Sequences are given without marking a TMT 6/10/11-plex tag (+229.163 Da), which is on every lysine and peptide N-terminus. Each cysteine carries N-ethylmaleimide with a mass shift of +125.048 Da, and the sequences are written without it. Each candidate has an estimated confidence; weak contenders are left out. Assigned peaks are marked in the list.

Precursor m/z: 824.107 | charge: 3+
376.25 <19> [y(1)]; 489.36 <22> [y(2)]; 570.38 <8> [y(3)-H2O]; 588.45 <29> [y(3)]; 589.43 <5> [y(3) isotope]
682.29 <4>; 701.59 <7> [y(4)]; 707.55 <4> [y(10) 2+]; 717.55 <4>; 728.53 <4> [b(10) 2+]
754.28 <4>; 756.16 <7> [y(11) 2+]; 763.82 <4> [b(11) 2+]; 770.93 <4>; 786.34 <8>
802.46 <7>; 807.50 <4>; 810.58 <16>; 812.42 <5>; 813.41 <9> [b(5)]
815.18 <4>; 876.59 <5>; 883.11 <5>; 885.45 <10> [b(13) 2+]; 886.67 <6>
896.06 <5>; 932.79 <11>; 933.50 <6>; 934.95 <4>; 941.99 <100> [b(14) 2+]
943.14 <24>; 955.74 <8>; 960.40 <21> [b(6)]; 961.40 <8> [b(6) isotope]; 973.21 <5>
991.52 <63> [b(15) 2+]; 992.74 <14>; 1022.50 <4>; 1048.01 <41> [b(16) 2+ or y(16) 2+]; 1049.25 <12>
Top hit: FMM[Oxidation]GTFPGCLADQIVLK, probability 0.50; else FM[Oxidation]MGTFPGCLADQIVLK, probability 0.50
Positional isomers that this scan does not fully resolve.
Precursor neutral mass: 2469.299 Da

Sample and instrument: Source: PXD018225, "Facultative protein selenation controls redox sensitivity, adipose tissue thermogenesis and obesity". The analysed material came from Mus musculus. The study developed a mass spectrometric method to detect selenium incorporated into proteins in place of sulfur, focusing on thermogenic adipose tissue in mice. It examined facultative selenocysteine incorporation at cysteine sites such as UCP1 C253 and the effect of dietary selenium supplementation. Digestion was done with trypsin. Which instrument and fragmentation? LTQ Orbitrap Velos and CID. Low-resolution MS/MS; allow 0.5 m/z on fragment masses.